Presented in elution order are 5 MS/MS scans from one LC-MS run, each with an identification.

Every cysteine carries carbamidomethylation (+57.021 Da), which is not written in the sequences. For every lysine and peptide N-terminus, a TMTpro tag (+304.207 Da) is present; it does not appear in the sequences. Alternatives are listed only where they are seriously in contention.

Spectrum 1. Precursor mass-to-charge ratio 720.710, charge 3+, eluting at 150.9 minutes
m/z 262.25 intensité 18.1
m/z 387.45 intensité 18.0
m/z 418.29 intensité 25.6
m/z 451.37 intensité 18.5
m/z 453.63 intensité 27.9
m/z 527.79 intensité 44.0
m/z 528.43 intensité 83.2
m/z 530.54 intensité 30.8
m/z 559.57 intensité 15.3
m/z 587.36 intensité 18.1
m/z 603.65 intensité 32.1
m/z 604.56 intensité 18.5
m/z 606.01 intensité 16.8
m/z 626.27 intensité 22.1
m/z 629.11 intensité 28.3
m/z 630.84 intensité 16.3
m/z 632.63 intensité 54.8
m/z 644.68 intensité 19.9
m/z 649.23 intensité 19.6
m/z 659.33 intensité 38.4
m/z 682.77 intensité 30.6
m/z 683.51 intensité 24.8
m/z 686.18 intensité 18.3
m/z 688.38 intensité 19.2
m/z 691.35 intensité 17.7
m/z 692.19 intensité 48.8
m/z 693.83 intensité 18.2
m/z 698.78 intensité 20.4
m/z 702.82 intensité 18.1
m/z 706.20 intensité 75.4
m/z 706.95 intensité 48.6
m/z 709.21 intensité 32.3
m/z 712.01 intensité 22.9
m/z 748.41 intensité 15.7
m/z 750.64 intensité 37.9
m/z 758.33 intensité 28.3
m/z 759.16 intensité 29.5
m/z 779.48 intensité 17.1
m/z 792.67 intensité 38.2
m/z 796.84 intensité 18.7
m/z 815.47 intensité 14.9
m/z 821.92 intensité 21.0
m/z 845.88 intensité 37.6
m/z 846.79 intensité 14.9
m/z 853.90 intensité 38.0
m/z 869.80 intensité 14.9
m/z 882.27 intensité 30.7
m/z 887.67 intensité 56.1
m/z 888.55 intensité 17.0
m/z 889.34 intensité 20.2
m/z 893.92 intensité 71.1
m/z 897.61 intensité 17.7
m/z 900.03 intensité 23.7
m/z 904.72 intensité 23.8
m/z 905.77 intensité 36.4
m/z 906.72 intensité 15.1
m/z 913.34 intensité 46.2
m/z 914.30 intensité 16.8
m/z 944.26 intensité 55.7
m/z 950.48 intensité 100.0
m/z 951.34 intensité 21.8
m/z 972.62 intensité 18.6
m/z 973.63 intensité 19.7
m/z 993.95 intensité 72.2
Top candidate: ISADTIGDEGFFDLLSR
Chance of being right: 0.90
Mods: only the fixed ones; Intensity explained: 32%; Bond coverage: 9 of 16; Order not fixed by the main ion series: S2-T5, G7-G10, D13-L14
Peak assignments:
m/z 262.25 intensité 18.1 = y2
m/z 387.45 intensité 18.0 = unknown
m/z 418.29 intensité 25.6 = b1
m/z 451.37 intensité 18.5 = unknown
m/z 453.63 intensité 27.9 = unknown
m/z 527.79 intensité 44.0 = unknown
m/z 528.43 intensité 83.2 = unknown
m/z 530.54 intensité 30.8 = b8-H2O++
m/z 559.57 intensité 15.3 = unknown
m/z 587.36 intensité 18.1 = unknown
m/z 603.65 intensité 32.1 = y5
m/z 604.56 intensité 18.5 = unknown
m/z 606.01 intensité 16.8 = unknown
m/z 626.27 intensité 22.1 = unknown
m/z 629.11 intensité 28.3 = unknown
m/z 630.84 intensité 16.3 = unknown
m/z 632.63 intensité 54.8 = b10++
m/z 644.68 intensité 19.9 = unknown
m/z 649.23 intensité 19.6 = unknown
m/z 659.33 intensité 38.4 = unknown
m/z 682.77 intensité 30.6 = unknown
m/z 683.51 intensité 24.8 = unknown
m/z 686.18 intensité 18.3 = unknown
m/z 688.38 intensité 19.2 = unknown
m/z 691.35 intensité 17.7 = unknown
m/z 692.19 intensité 48.8 = unknown
m/z 693.83 intensité 18.2 = unknown
m/z 698.78 intensité 20.4 = unknown
m/z 702.82 intensité 18.1 = unknown
m/z 706.20 intensité 75.4 = b11++
m/z 706.95 intensité 48.6 = unknown
m/z 709.21 intensité 32.3 = unknown
m/z 712.01 intensité 22.9 = unknown
m/z 748.41 intensité 15.7 = unknown
m/z 750.64 intensité 37.9 = y6
m/z 758.33 intensité 28.3 = unknown
m/z 759.16 intensité 29.5 = unknown
m/z 779.48 intensité 17.1 = unknown
m/z 792.67 intensité 38.2 = b5
m/z 796.84 intensité 18.7 = unknown
m/z 815.47 intensité 14.9 = unknown
m/z 821.92 intensité 21.0 = unknown
m/z 845.88 intensité 37.6 = unknown
m/z 846.79 intensité 14.9 = unknown
m/z 853.90 intensité 38.0 = unknown
m/z 869.80 intensité 14.9 = unknown
m/z 882.27 intensité 30.7 = unknown
m/z 887.67 intensité 56.1 = unknown
m/z 888.55 intensité 17.0 = unknown
m/z 889.34 intensité 20.2 = unknown
m/z 893.92 intensité 71.1 = b14++
m/z 897.61 intensité 17.7 = y7
m/z 900.03 intensité 23.7 = unknown
m/z 904.72 intensité 23.8 = unknown
m/z 905.77 intensité 36.4 = b6
m/z 906.72 intensité 15.1 = b6 iso1
m/z 913.34 intensité 46.2 = unknown
m/z 914.30 intensité 16.8 = unknown
m/z 944.26 intensité 55.7 = unknown
m/z 950.48 intensité 100.0 = b15++
m/z 951.34 intensité 21.8 = unknown
m/z 972.62 intensité 18.6 = unknown
m/z 973.63 intensité 19.7 = unknown
m/z 993.95 intensité 72.2 = b16++

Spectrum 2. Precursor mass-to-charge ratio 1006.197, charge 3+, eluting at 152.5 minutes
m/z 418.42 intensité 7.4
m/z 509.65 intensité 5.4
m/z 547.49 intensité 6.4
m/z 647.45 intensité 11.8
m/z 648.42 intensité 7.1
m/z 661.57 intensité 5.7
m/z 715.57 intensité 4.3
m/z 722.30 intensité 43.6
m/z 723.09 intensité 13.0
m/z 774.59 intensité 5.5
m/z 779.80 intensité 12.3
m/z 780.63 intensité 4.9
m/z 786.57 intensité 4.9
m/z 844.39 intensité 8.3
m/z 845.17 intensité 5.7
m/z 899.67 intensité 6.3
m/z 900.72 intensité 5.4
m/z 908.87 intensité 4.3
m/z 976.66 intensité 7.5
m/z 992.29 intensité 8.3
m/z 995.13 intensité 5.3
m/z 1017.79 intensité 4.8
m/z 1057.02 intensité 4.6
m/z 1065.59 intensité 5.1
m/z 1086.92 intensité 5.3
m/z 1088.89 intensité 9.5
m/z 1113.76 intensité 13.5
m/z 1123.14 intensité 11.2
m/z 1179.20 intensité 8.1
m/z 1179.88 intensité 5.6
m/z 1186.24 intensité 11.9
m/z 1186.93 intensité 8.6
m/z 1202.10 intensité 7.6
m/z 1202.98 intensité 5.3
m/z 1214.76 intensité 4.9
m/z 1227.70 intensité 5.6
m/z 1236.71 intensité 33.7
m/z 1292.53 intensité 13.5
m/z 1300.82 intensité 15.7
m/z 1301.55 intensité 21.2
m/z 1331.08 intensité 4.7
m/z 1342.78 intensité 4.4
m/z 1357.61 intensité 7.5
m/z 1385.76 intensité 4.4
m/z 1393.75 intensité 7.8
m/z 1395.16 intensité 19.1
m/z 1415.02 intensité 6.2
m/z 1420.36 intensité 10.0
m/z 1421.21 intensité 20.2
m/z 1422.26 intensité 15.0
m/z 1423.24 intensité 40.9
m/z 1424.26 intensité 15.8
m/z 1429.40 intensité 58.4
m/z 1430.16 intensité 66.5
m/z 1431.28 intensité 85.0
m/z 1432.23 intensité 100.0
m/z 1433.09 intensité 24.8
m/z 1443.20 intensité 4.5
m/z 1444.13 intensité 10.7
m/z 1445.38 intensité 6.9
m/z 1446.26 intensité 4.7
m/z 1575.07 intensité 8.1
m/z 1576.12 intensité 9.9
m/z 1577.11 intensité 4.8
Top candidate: LENLNEAIEEDIVQSVLRPTNCR
Chance of being right: 0.90
Mods: only the fixed ones; Intensity explained: 10%; Bond coverage: 6 of 22; Order not fixed by the main ion series: N3-L4, N5-E10, I12-R18, P19-R23
Peak assignments:
m/z 418.42 intensité 7.4 = b1
m/z 509.65 intensité 5.4 = unknown
m/z 547.49 intensité 6.4 = b2
m/z 647.45 intensité 11.8 = y5
m/z 648.42 intensité 7.1 = unknown
m/z 661.57 intensité 5.7 = unknown
m/z 715.57 intensité 4.3 = unknown
m/z 722.30 intensité 43.6 = y12++
m/z 723.09 intensité 13.0 = unknown
m/z 774.59 intensité 5.5 = b4
m/z 779.80 intensité 12.3 = y13++
m/z 780.63 intensité 4.9 = unknown
m/z 786.57 intensité 4.9 = unknown
m/z 844.39 intensité 8.3 = b12++ or y14++
m/z 845.17 intensité 5.7 = unknown
m/z 899.67 intensité 6.3 = unknown
m/z 900.72 intensité 5.4 = unknown
m/z 908.87 intensité 4.3 = unknown
m/z 976.66 intensité 7.5 = unknown
m/z 992.29 intensité 8.3 = unknown
m/z 995.13 intensité 5.3 = unknown
m/z 1017.79 intensité 4.8 = unknown
m/z 1057.02 intensité 4.6 = unknown
m/z 1065.59 intensité 5.1 = unknown
m/z 1086.92 intensité 5.3 = unknown
m/z 1088.89 intensité 9.5 = unknown
m/z 1113.76 intensité 13.5 = unknown
m/z 1123.14 intensité 11.2 = unknown
m/z 1179.20 intensité 8.1 = unknown
m/z 1179.88 intensité 5.6 = unknown
m/z 1186.24 intensité 11.9 = unknown
m/z 1186.93 intensité 8.6 = unknown
m/z 1202.10 intensité 7.6 = unknown
m/z 1202.98 intensité 5.3 = unknown
m/z 1214.76 intensité 4.9 = unknown
m/z 1227.70 intensité 5.6 = unknown
m/z 1236.71 intensité 33.7 = unknown
m/z 1292.53 intensité 13.5 = unknown
m/z 1300.82 intensité 15.7 = unknown
m/z 1301.55 intensité 21.2 = unknown
m/z 1331.08 intensité 4.7 = unknown
m/z 1342.78 intensité 4.4 = unknown
m/z 1357.61 intensité 7.5 = unknown
m/z 1385.76 intensité 4.4 = unknown
m/z 1393.75 intensité 7.8 = unknown
m/z 1395.16 intensité 19.1 = unknown
m/z 1415.02 intensité 6.2 = unknown
m/z 1420.36 intensité 10.0 = unknown
m/z 1421.21 intensité 20.2 = unknown
m/z 1422.26 intensité 15.0 = unknown
m/z 1423.24 intensité 40.9 = unknown
m/z 1424.26 intensité 15.8 = unknown
m/z 1429.40 intensité 58.4 = unknown
m/z 1430.16 intensité 66.5 = unknown
m/z 1431.28 intensité 85.0 = unknown
m/z 1432.23 intensité 100.0 = unknown
m/z 1433.09 intensité 24.8 = unknown
m/z 1443.20 intensité 4.5 = unknown
m/z 1444.13 intensité 10.7 = unknown
m/z 1445.38 intensité 6.9 = unknown
m/z 1446.26 intensité 4.7 = unknown
m/z 1575.07 intensité 8.1 = unknown
m/z 1576.12 intensité 9.9 = unknown
m/z 1577.11 intensité 4.8 = unknown

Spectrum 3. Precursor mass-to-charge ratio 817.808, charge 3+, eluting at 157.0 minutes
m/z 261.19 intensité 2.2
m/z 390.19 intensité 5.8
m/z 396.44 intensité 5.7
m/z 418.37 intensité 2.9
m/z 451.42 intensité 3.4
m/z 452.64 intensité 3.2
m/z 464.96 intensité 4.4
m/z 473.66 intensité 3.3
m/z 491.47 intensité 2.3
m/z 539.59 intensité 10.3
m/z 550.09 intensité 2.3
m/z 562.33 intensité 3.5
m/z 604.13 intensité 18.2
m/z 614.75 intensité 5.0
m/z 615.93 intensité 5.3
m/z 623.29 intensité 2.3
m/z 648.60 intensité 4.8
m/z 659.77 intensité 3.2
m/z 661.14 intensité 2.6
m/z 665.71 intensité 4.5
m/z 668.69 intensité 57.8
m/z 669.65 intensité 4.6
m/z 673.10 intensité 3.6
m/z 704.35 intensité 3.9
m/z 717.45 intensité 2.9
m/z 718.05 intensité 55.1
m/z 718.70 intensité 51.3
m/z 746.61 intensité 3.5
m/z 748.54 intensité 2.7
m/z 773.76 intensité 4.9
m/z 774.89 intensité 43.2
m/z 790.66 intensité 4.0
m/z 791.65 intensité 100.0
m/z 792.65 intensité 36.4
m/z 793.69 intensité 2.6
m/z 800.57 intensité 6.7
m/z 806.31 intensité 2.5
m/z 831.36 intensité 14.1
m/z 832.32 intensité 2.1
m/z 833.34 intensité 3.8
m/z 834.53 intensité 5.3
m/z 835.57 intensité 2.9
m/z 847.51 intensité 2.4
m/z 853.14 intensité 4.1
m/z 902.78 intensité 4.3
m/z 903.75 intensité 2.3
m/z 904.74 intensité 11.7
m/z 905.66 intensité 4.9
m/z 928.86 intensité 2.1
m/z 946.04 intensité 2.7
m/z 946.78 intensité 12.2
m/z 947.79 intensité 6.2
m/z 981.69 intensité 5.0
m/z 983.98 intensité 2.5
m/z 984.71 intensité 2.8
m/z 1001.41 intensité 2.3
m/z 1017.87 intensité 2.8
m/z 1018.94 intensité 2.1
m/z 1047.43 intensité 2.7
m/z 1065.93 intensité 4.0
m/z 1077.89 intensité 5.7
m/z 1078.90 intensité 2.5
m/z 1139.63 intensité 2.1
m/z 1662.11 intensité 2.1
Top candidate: LSQLSIMEEVLIPDQK
Chance of being right: 0.99
Mods: only the fixed ones; Intensity explained: 66%; Bond coverage: 10 of 15; Order not fixed by the main ion series: S2-L4, S5-I6, P13-Q15
Peak assignments:
m/z 261.19 intensité 2.2 = unknown
m/z 390.19 intensité 5.8 = unknown
m/z 396.44 intensité 5.7 = y4++
m/z 418.37 intensité 2.9 = b1
m/z 451.42 intensité 3.4 = y1
m/z 452.64 intensité 3.2 = unknown
m/z 464.96 intensité 4.4 = unknown
m/z 473.66 intensité 3.3 = unknown
m/z 491.47 intensité 2.3 = unknown
m/z 539.59 intensité 10.3 = b7++
m/z 550.09 intensité 2.3 = unknown
m/z 562.33 intensité 3.5 = unknown
m/z 604.13 intensité 18.2 = b8++
m/z 614.75 intensité 5.0 = unknown
m/z 615.93 intensité 5.3 = unknown
m/z 623.29 intensité 2.3 = unknown
m/z 648.60 intensité 4.8 = unknown
m/z 659.77 intensité 3.2 = unknown
m/z 661.14 intensité 2.6 = unknown
m/z 665.71 intensité 4.5 = unknown
m/z 668.69 intensité 57.8 = b9++
m/z 669.65 intensité 4.6 = unknown
m/z 673.10 intensité 3.6 = unknown
m/z 704.35 intensité 3.9 = unknown
m/z 717.45 intensité 2.9 = unknown
m/z 718.05 intensité 55.1 = b10++
m/z 718.70 intensité 51.3 = unknown
m/z 746.61 intensité 3.5 = b4
m/z 748.54 intensité 2.7 = unknown
m/z 773.76 intensité 4.9 = unknown
m/z 774.89 intensité 43.2 = b11++
m/z 790.66 intensité 4.0 = unknown
m/z 791.65 intensité 100.0 = y4
m/z 792.65 intensité 36.4 = y4 iso1
m/z 793.69 intensité 2.6 = unknown
m/z 800.57 intensité 6.7 = unknown
m/z 806.31 intensité 2.5 = unknown
m/z 831.36 intensité 14.1 = b12++
m/z 832.32 intensité 2.1 = unknown
m/z 833.34 intensité 3.8 = unknown
m/z 834.53 intensité 5.3 = unknown
m/z 835.57 intensité 2.9 = unknown
m/z 847.51 intensité 2.4 = unknown
m/z 853.14 intensité 4.1 = unknown
m/z 902.78 intensité 4.3 = unknown
m/z 903.75 intensité 2.3 = unknown
m/z 904.74 intensité 11.7 = y5
m/z 905.66 intensité 4.9 = y5 iso1
m/z 928.86 intensité 2.1 = unknown
m/z 946.04 intensité 2.7 = unknown
m/z 946.78 intensité 12.2 = b6
m/z 947.79 intensité 6.2 = b6 iso1
m/z 981.69 intensité 5.0 = unknown
m/z 983.98 intensité 2.5 = unknown
m/z 984.71 intensité 2.8 = unknown
m/z 1001.41 intensité 2.3 = b15++
m/z 1017.87 intensité 2.8 = unknown
m/z 1018.94 intensité 2.1 = unknown
m/z 1047.43 intensité 2.7 = unknown
m/z 1065.93 intensité 4.0 = unknown
m/z 1077.89 intensité 5.7 = b7
m/z 1078.90 intensité 2.5 = b7 iso1
m/z 1139.63 intensité 2.1 = unknown
m/z 1662.11 intensité 2.1 = unknown

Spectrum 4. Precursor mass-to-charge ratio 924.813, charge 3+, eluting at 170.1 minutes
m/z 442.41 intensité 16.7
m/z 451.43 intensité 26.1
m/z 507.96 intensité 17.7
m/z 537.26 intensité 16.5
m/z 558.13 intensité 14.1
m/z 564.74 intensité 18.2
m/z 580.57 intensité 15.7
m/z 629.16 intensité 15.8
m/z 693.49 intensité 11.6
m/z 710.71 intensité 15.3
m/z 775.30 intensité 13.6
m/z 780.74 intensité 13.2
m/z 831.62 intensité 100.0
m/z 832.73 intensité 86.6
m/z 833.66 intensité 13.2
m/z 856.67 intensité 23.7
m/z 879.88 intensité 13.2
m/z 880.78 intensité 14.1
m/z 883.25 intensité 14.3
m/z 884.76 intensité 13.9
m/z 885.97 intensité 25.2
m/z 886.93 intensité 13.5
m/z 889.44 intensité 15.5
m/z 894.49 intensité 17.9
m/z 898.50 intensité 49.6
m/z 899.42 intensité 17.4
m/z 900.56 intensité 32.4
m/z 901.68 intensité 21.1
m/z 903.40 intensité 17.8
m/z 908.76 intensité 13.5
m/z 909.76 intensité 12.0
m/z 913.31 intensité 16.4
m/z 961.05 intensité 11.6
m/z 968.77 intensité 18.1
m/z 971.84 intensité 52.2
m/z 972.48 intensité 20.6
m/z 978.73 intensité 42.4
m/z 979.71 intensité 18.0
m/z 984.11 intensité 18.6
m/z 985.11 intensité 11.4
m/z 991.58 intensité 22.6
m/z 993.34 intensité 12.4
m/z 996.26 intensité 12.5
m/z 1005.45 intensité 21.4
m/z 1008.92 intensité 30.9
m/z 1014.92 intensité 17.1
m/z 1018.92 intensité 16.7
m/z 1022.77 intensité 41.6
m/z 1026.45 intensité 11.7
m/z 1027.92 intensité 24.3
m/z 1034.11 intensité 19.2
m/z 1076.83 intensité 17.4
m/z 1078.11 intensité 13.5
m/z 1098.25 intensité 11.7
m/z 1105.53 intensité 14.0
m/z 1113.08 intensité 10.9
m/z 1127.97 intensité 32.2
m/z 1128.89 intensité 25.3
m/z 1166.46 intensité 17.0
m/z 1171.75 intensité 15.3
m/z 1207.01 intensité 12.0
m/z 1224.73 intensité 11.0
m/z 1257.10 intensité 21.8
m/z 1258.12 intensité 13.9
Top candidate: ALGANGLLIEYEDMFPYEGPLR
Chance of being right: 0.90
Mods: only the fixed ones; Intensity explained: 26%; Bond coverage: 7 of 21; Order not fixed by the main ion series: A1-G6, E10-Y11, D13-M14, P16-E18, G19-R22
Peak assignments:
m/z 442.41 intensité 16.7 = y4
m/z 451.43 intensité 26.1 = unknown
m/z 507.96 intensité 17.7 = unknown
m/z 537.26 intensité 16.5 = unknown
m/z 558.13 intensité 14.1 = unknown
m/z 564.74 intensité 18.2 = unknown
m/z 580.57 intensité 15.7 = unknown
m/z 629.16 intensité 15.8 = unknown
m/z 693.49 intensité 11.6 = unknown
m/z 710.71 intensité 15.3 = b11++
m/z 775.30 intensité 13.6 = b12++
m/z 780.74 intensité 13.2 = unknown
m/z 831.62 intensité 100.0 = y7
m/z 832.73 intensité 86.6 = unknown
m/z 833.66 intensité 13.2 = unknown
m/z 856.67 intensité 23.7 = unknown
m/z 879.88 intensité 13.2 = unknown
m/z 880.78 intensité 14.1 = unknown
m/z 883.25 intensité 14.3 = unknown
m/z 884.76 intensité 13.9 = unknown
m/z 885.97 intensité 25.2 = unknown
m/z 886.93 intensité 13.5 = unknown
m/z 889.44 intensité 15.5 = unknown
m/z 894.49 intensité 17.9 = unknown
m/z 898.50 intensité 49.6 = unknown
m/z 899.42 intensité 17.4 = unknown
m/z 900.56 intensité 32.4 = unknown
m/z 901.68 intensité 21.1 = unknown
m/z 903.40 intensité 17.8 = unknown
m/z 908.76 intensité 13.5 = unknown
m/z 909.76 intensité 12.0 = unknown
m/z 913.31 intensité 16.4 = unknown
m/z 961.05 intensité 11.6 = unknown
m/z 968.77 intensité 18.1 = unknown
m/z 971.84 intensité 52.2 = b15++
m/z 972.48 intensité 20.6 = unknown
m/z 978.73 intensité 42.4 = y8
m/z 979.71 intensité 18.0 = y8 iso1
m/z 984.11 intensité 18.6 = unknown
m/z 985.11 intensité 11.4 = unknown
m/z 991.58 intensité 22.6 = unknown
m/z 993.34 intensité 12.4 = y16++
m/z 996.26 intensité 12.5 = unknown
m/z 1005.45 intensité 21.4 = unknown
m/z 1008.92 intensité 30.9 = unknown
m/z 1014.92 intensité 17.1 = unknown
m/z 1018.92 intensité 16.7 = unknown
m/z 1022.77 intensité 41.6 = unknown
m/z 1026.45 intensité 11.7 = unknown
m/z 1027.92 intensité 24.3 = unknown
m/z 1034.11 intensité 19.2 = unknown
m/z 1076.83 intensité 17.4 = unknown
m/z 1078.11 intensité 13.5 = unknown
m/z 1098.25 intensité 11.7 = unknown
m/z 1105.53 intensité 14.0 = unknown
m/z 1113.08 intensité 10.9 = unknown
m/z 1127.97 intensité 32.2 = b9
m/z 1128.89 intensité 25.3 = b9 iso1
m/z 1166.46 intensité 17.0 = b18++
m/z 1171.75 intensité 15.3 = unknown
m/z 1207.01 intensité 12.0 = unknown
m/z 1224.73 intensité 11.0 = y10
m/z 1257.10 intensité 21.8 = unknown
m/z 1258.12 intensité 13.9 = unknown

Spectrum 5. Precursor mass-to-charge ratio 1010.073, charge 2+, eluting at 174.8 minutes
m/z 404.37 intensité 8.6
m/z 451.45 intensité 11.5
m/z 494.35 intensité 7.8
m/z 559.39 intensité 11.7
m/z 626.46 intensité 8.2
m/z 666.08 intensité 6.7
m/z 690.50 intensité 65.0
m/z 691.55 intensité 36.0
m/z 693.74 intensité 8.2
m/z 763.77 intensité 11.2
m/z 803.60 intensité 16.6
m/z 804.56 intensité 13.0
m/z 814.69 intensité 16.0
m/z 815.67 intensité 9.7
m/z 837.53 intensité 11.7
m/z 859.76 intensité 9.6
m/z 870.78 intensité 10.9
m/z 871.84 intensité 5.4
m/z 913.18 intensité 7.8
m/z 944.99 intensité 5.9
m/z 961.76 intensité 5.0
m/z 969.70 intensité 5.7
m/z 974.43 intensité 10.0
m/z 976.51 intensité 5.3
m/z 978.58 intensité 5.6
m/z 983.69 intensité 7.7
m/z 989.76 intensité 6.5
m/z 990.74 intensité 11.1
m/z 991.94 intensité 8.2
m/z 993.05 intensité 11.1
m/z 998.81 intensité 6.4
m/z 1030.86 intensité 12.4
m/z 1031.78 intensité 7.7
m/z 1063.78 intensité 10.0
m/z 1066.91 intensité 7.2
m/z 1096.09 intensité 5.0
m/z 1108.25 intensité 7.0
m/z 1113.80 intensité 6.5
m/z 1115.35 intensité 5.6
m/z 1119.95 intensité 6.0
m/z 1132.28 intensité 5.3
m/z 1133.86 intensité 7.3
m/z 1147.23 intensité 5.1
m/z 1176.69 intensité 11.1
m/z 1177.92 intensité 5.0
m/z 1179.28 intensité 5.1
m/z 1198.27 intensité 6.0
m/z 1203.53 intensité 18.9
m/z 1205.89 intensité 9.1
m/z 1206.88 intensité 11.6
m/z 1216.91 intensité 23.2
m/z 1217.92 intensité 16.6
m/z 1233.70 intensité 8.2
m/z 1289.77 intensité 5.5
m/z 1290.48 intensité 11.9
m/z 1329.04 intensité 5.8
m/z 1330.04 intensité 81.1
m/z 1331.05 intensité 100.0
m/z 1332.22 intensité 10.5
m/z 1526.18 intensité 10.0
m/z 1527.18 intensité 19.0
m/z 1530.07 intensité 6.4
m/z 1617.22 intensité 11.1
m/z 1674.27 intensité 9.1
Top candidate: VSPLLSEGELPVFSQL
Chance of being right: 0.90
Mods: only the fixed ones; Intensity explained: 39%; Bond coverage: 6 of 15; Order not fixed by the main ion series: S2-L5, S6-E7, G8-E9, P11-V12, F13-L16
Peak assignments:
m/z 404.37 intensité 8.6 = b1
m/z 451.45 intensité 11.5 = unknown
m/z 494.35 intensité 7.8 = y4
m/z 559.39 intensité 11.7 = unknown
m/z 626.46 intensité 8.2 = unknown
m/z 666.08 intensité 6.7 = unknown
m/z 690.50 intensité 65.0 = y6
m/z 691.55 intensité 36.0 = y6 iso1
m/z 693.74 intensité 8.2 = unknown
m/z 763.77 intensité 11.2 = unknown
m/z 803.60 intensité 16.6 = y7
m/z 804.56 intensité 13.0 = unknown
m/z 814.69 intensité 16.0 = b5
m/z 815.67 intensité 9.7 = b5 iso1
m/z 837.53 intensité 11.7 = unknown
m/z 859.76 intensité 9.6 = unknown
m/z 870.78 intensité 10.9 = unknown
m/z 871.84 intensité 5.4 = unknown
m/z 913.18 intensité 7.8 = unknown
m/z 944.99 intensité 5.9 = unknown
m/z 961.76 intensité 5.0 = unknown
m/z 969.70 intensité 5.7 = unknown
m/z 974.43 intensité 10.0 = unknown
m/z 976.51 intensité 5.3 = unknown
m/z 978.58 intensité 5.6 = unknown
m/z 983.69 intensité 7.7 = unknown
m/z 989.76 intensité 6.5 = y9
m/z 990.74 intensité 11.1 = unknown
m/z 991.94 intensité 8.2 = unknown
m/z 993.05 intensité 11.1 = unknown
m/z 998.81 intensité 6.4 = unknown
m/z 1030.86 intensité 12.4 = b7
m/z 1031.78 intensité 7.7 = b7 iso1
m/z 1063.78 intensité 10.0 = unknown
m/z 1066.91 intensité 7.2 = unknown
m/z 1096.09 intensité 5.0 = unknown
m/z 1108.25 intensité 7.0 = unknown
m/z 1113.80 intensité 6.5 = unknown
m/z 1115.35 intensité 5.6 = unknown
m/z 1119.95 intensité 6.0 = unknown
m/z 1132.28 intensité 5.3 = unknown
m/z 1133.86 intensité 7.3 = unknown
m/z 1147.23 intensité 5.1 = unknown
m/z 1176.69 intensité 11.1 = unknown
m/z 1177.92 intensité 5.0 = unknown
m/z 1179.28 intensité 5.1 = unknown
m/z 1198.27 intensité 6.0 = unknown
m/z 1203.53 intensité 18.9 = unknown
m/z 1205.89 intensité 9.1 = y11
m/z 1206.88 intensité 11.6 = unknown
m/z 1216.91 intensité 23.2 = b9
m/z 1217.92 intensité 16.6 = b9 iso1
m/z 1233.70 intensité 8.2 = unknown
m/z 1289.77 intensité 5.5 = unknown
m/z 1290.48 intensité 11.9 = unknown
m/z 1329.04 intensité 5.8 = unknown
m/z 1330.04 intensité 81.1 = b10
m/z 1331.05 intensité 100.0 = unknown
m/z 1332.22 intensité 10.5 = unknown
m/z 1526.18 intensité 10.0 = b12
m/z 1527.18 intensité 19.0 = unknown
m/z 1530.07 intensité 6.4 = unknown
m/z 1617.22 intensité 11.1 = unknown
m/z 1674.27 intensité 9.1 = unknown

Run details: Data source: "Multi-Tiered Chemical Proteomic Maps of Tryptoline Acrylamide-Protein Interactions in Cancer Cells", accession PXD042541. Origin (species): Homo sapiens. Experimental condition: strain: Ramos; material: cells. Proteins were proteolysed with trypsin. Fragmentation mode: CID. MS2 resolution: low (0.5 m/z tolerance).